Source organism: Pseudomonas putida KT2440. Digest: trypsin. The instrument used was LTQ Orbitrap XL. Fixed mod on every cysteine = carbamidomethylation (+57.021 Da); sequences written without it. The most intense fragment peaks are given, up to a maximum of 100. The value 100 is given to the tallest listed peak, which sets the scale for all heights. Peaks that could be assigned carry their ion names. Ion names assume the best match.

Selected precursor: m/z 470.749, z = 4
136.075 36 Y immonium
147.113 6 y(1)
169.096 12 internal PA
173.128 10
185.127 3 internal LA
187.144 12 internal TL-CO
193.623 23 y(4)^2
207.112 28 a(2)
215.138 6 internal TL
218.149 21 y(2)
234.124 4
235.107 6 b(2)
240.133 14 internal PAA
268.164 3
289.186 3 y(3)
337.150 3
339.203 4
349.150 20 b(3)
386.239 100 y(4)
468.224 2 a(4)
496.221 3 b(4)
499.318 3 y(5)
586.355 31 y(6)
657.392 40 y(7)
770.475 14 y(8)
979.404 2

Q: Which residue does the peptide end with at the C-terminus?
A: Lysine [K].

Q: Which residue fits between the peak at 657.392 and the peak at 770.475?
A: That is a gap of 113.083, so it matches leucine or isoleucine (L/I) (residue mass 113.084).

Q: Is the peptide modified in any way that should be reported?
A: No, there is none to report.

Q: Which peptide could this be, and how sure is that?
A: AYNFEEAATLLASLPAAK
P(correct): 99%

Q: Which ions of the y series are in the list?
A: y1, y2, y3, y4, y5, y6, y7 and y8.

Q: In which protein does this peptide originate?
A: Large ribosomal subunit protein uL1 (rplA, Q88QP4), residues 20 to 37.

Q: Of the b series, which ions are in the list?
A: b2, b3 and b4.

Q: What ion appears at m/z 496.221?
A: At m/z 496.221: b(4), corresponding to the first 4 residues (AYNF), charge 1+.